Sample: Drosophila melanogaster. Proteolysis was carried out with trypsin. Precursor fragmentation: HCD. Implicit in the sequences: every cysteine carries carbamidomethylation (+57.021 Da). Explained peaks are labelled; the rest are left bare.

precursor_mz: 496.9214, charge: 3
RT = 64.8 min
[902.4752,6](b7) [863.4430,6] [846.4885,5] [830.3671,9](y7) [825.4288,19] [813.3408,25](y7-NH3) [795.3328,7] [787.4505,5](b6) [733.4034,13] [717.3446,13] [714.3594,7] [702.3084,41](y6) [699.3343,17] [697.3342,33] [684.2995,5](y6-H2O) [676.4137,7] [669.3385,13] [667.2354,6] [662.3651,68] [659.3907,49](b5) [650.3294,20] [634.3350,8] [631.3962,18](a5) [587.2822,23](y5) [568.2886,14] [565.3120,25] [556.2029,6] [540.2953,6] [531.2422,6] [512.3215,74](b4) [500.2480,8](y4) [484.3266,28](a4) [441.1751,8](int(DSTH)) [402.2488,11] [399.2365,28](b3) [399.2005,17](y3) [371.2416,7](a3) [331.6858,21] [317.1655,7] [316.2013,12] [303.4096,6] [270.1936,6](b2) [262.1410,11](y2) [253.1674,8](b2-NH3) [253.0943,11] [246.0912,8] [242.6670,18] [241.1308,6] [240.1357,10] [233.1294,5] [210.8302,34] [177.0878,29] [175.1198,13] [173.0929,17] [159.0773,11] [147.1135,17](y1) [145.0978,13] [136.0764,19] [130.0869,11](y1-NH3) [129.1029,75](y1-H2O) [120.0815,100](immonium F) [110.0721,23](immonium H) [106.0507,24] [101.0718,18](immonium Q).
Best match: LREIFQDSTHDK, probability 99%
Chemical formula: C64H101N19O22
Mass error: +3.7 ppm
Share of listed intensity explained: 52%
Bond coverage: 10 of 11
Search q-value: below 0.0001
Source protein: polyribonucleotide nucleotidyltransferase (PNPase, Q5U1D1)
Protein positions: 292-303
Organism: Drosophila melanogaster
Measured neutral mass: 1487.742 Da
Another precursor seems to contribute: TRFYEKPYQVR/3 at m/z 496.27, with 175.12 = y1, 402.25 = y3, 565.31 = y4, 568.29 = b4, 662.37 = y5, 697.33 = b5, 825.43 = b6